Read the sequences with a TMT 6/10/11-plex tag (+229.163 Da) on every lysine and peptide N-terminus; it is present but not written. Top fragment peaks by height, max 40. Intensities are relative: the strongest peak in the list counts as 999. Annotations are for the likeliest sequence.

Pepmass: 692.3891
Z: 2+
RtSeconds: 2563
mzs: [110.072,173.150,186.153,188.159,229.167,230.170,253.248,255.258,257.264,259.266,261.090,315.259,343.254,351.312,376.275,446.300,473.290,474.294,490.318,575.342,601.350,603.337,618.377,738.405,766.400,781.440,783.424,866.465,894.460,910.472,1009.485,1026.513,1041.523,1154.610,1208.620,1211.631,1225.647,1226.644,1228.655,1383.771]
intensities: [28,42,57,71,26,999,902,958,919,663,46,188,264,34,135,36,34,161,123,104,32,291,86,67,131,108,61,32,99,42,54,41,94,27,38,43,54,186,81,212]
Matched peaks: 376.275 (y1); 490.318 (y2); 618.377 (y3); 781.440 (y4); 1041.523 (y6); 343.254 (b1); 474.294 (b2); 603.337 (b3); 766.400 (b4); 894.460 (b5); 473.290 (y2-NH3); 601.350 (y3-NH3); 315.259 (a1); 446.300 (a2); 575.342 (a3); 738.405 (a4); 866.465 (a5); 1383.771 (precursor); 230.170 (intact tag)
Call: LMEYQNK
Probability: 0.99
Alternatives: n/a
Mods: only the fixed ones | Elemental formula: C56[13C]8H104N12[15N]2O17S | Theoretical neutral mass: 1382.7634 Da | Cleavages seen: 6 of 6 | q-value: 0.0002

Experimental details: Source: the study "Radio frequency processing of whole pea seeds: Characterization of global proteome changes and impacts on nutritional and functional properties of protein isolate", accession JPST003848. Organism: Lathyrus oleraceus subsp. oleraceus. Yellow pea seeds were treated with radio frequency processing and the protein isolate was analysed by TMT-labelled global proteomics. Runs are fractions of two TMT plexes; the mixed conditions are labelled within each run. Experimental condition: material: seed protein isolate. Proteolysis was carried out with trypsin. Instrument for these spectra: Q Exactive.